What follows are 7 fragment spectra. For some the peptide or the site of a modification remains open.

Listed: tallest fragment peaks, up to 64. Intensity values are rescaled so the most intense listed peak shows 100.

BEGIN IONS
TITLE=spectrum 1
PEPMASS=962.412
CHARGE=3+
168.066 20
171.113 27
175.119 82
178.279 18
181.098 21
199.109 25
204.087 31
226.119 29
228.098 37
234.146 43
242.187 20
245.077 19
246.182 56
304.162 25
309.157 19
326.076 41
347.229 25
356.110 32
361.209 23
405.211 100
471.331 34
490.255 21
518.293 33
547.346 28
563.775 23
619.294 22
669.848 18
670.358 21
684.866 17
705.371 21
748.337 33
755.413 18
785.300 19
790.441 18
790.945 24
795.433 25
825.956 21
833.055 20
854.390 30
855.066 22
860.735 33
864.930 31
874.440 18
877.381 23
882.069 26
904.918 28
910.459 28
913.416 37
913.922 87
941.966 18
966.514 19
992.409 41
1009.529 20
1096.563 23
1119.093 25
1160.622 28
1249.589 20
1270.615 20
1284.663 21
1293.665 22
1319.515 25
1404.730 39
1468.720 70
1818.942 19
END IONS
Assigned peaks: none
Interpretation: not identified

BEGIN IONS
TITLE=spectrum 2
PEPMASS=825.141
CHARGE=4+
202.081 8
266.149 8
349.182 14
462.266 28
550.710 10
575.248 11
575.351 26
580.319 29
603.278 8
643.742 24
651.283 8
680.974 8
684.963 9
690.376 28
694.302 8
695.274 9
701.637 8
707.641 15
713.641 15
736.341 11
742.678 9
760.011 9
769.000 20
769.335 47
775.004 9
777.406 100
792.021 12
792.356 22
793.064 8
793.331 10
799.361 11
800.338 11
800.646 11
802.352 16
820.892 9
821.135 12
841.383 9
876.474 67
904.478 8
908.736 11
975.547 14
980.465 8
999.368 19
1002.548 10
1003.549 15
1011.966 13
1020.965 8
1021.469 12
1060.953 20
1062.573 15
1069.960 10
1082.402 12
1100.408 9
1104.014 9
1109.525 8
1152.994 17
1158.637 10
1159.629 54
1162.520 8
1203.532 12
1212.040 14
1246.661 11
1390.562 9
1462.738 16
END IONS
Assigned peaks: none
Interpretation: unidentified

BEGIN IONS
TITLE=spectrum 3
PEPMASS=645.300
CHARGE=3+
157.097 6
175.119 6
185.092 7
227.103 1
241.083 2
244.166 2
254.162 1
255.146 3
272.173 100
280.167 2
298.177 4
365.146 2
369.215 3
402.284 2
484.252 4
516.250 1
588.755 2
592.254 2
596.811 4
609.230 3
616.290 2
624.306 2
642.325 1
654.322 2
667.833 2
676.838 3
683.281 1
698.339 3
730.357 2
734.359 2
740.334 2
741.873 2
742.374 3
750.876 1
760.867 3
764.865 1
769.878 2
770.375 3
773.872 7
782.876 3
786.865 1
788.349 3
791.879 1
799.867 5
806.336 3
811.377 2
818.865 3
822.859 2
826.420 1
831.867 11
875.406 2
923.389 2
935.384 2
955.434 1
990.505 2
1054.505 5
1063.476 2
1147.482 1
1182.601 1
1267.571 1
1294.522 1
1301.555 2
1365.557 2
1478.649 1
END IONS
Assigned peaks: 175.119 [y1 +R]; 272.173 [y2 +P]; 484.252 [y4 +PD]; 818.865 [y15++]; 875.406 [y16++ +L]; 616.290 [y17+++ +P]; 185.092 [b2 +SP]; 298.177 [b3 +L]; 369.215 [b4 +A]; 516.250 [b5 +M[Oxidation]]; 811.377 [b8 +SHA]; 955.434 [b10 +SG]; 1054.505 [b11 +V]; 1182.601 [b12 +K]; 642.325 [b13++ +T]; 831.867 [b16++ +S[Phospho]PD]; 254.162 [y2-H2O]; 255.146 [y2-NH3]; 654.322 [y6-H3PO4]; 734.359 [y14-H3PO4++]; 769.878 [y15-H3PO4++]; 786.865 [y15-CH4SO++]; 826.420 [y16-H3PO4++]; 280.167 [b3-H2O]; 990.505 [b11-CH4SO]; 676.838 [b14-H3PO4++]; 782.876 [b16-H3PO4++]; 822.859 [b16-H2O++]; 157.097 [a2]; 770.375 [y15-H3PO4++ isotope]
Interpretation: SPLAM[Oxidation]SHASGVKTS[Phospho]PDPR
Confidence in the match: 0.95

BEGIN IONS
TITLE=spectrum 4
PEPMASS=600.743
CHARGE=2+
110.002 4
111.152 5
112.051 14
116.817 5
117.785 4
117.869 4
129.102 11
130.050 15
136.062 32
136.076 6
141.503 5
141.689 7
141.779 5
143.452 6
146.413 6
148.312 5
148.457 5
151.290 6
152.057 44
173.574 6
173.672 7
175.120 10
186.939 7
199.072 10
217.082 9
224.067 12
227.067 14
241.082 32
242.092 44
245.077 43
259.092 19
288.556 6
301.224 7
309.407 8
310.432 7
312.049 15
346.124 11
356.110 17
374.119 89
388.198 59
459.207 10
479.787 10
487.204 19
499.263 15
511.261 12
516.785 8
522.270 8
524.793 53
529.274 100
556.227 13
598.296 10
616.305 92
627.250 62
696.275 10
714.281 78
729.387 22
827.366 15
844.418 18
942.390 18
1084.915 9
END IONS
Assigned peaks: 175.120 [y1 +R]; 627.250 [y5]; 714.281 [y6 +S]; 827.366 [y7 +L]; 942.390 [y8 +D]; 130.050 [b1 +[Acetyl]-S]; 259.092 [b2 +E]; 374.119 [b3 +D]; 487.204 [b4 +L]; 529.274 [y5-H3PO4]; 616.305 [y6-H3PO4]; 696.275 [y6-H2O]; 729.387 [y7-H3PO4]; 844.418 [y8-H3PO4]; 241.082 [b2-H2O]; 356.110 [b3-H2O]; 556.227 [b5-H2O]; 346.124 [a3]; 459.207 [a4]; 217.082 [int. ED-CO]; 227.067 [int. ED-H2O]; 245.077 [int. ED]
Interpretation: [Acetyl]-SEDLSPTSS[Phospho]R
Confidence in the match: 0.50
Lower-ranked matches: [Acetyl]-SEDLSPTS[Phospho]SR, 0.35; [Acetyl]-SEDLSPT[Phospho]SSR, 0.10
Localization is not certain.

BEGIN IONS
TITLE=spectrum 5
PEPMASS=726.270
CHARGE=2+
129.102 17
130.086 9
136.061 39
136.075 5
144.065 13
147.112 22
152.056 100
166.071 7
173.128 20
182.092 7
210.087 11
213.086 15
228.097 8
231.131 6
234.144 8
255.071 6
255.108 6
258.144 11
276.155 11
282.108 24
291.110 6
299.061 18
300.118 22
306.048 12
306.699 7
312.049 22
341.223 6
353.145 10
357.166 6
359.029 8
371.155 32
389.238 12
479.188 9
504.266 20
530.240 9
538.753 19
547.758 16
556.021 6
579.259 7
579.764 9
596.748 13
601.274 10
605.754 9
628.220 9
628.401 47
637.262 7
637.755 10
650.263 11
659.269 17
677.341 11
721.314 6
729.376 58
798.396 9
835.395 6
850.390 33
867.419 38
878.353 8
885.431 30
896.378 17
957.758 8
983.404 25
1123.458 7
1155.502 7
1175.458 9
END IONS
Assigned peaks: 147.112 [y1 +K]; 276.155 [y2 +E]; 389.238 [y3 +L]; 504.266 [y4 +D]; 729.376 [y6 +PQ]; 896.378 [y7 +S[Phospho]]; 983.404 [y8 +S]; 144.065 [b1 +[Acetyl]-T]; 129.102 [y1-H2O]; 130.086 [y1-NH3]; 258.144 [y2-H2O]; 798.396 [y7-H3PO4]; 885.431 [y8-H3PO4]; 1123.458 [y10-H3PO4]; 605.754 [y11-H3PO4++]; 213.086 [b2-H2O]; 300.118 [b3-H3PO4]; 371.155 [b4-H3PO4]
Interpretation: [Acetyl]-TSS[Phospho]ASS[Phospho]PQDLEK
Confidence in the match: 0.60
Lower-ranked matches: [Acetyl]-TS[Phospho]SASS[Phospho]PQDLEK, 0.35
Localization is not certain.

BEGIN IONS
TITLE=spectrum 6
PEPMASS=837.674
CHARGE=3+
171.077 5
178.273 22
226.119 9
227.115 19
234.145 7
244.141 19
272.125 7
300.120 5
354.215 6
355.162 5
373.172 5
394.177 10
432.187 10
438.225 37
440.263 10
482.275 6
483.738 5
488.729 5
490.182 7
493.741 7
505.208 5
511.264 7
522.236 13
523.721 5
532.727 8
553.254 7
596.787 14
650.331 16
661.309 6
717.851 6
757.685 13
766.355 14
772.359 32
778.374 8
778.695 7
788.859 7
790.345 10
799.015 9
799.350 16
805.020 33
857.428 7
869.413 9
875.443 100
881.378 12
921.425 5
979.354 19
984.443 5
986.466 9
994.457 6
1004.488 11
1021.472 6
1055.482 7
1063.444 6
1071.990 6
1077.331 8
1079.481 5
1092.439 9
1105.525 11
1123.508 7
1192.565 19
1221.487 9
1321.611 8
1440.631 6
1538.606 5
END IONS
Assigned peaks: 234.145 [y2 +SK]; 394.177 [y3 +C[Carbamidomethyl]]; 522.236 [y4 +Q]; 650.331 [y5 +K]; 875.443 [y7 +PQ]; 438.225 [y7++]; 1004.488 [y8 +E]; 1105.525 [y9 +T]; 1192.565 [y10 +S]; 596.787 [y10++]; 1321.611 [y11 +E]; 661.309 [y11++]; 717.851 [y12++ +I]; 244.141 [b2 +SR]; 1077.331 [b9]; 505.208 [y4-NH3]; 857.428 [y7-H2O]; 493.741 [y8-H2O++]; 766.355 [y13-H2O++]; 227.115 [b2-NH3]; 511.264 [b5-H3PO4]; 979.354 [b9-H3PO4]; 490.182 [b9-H3PO4++]; 1092.439 [b10-H3PO4]; 1221.487 [b11-H3PO4]; 1538.606 [b14-H3PO4]; 805.020 [precursor-H3PO4+++]; 226.119 [int. PQ]; 354.215 [int. PQK]; 355.162 [int. EPQ]; 482.275 [int. PQKQ]
Interpretation: SRPTS[Phospho]EGS[Phospho]DIESTEPQKQC[Carbamidomethyl]SK
Confidence in the match: 0.70
Lower-ranked matches: SRPT[Phospho]SEGS[Phospho]DIESTEPQKQC[Carbamidomethyl]SK, 0.20; SRPT[Phospho]S[Phospho]EGSDIESTEPQKQC[Carbamidomethyl]SK, 0.05
Localization is not certain.

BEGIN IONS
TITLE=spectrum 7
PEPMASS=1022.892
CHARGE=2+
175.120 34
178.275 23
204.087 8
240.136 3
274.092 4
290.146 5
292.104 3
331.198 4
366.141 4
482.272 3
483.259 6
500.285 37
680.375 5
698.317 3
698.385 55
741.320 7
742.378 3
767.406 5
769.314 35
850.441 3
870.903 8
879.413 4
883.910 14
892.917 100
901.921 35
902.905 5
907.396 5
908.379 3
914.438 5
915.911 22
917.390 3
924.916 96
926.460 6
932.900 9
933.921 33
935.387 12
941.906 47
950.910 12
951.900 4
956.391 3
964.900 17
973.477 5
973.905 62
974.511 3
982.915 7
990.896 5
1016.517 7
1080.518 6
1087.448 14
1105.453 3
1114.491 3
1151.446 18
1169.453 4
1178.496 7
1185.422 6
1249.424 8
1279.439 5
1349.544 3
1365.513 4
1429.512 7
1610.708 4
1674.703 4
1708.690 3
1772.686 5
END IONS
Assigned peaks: 175.120 [y1 +R]; 290.146 [y2 +D]; 500.285 [y4 +PL]; 698.385 [y6 +PT]; 769.314 [b6]; 482.272 [y4-H2O]; 483.259 [y4-NH3]; 680.375 [y6-H2O]; 767.406 [y7-H3PO4]; 914.438 [y8-H3PO4]; 1178.496 [y10-H3PO4]; 908.379 [y15-H3PO4++]; 935.387 [b8-H3PO4]; 1249.424 [b10-H3PO4]; 1772.686 [b15-H3PO4]; 741.320 [a6]; 973.905 [precursor-H3PO4++]; 990.896 [precursor-CH4SO++]
Interpretation: MSC[Carbamidomethyl]FSRPS[Phospho]M[Oxidation]S[Phospho]PTPLDR
Confidence in the match: 0.90
Lower-ranked matches: MSC[Carbamidomethyl]FSRPS[Phospho]M[Oxidation]SPT[Phospho]PLDR, 0.05
Localization is not certain.

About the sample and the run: Species in the dataset: Saccharomyces cerevisiae and Homo sapiens. The study asks how TORC1 controls dormant ribosomes held by the preservation factor Stm1 under rapamycin or nitrogen starvation, and whether TORC1 phosphorylates Stm1 on re-feeding; the mammalian ortholog SERBP1 is also studied. Data acquired on Orbitrap Fusion Lumos.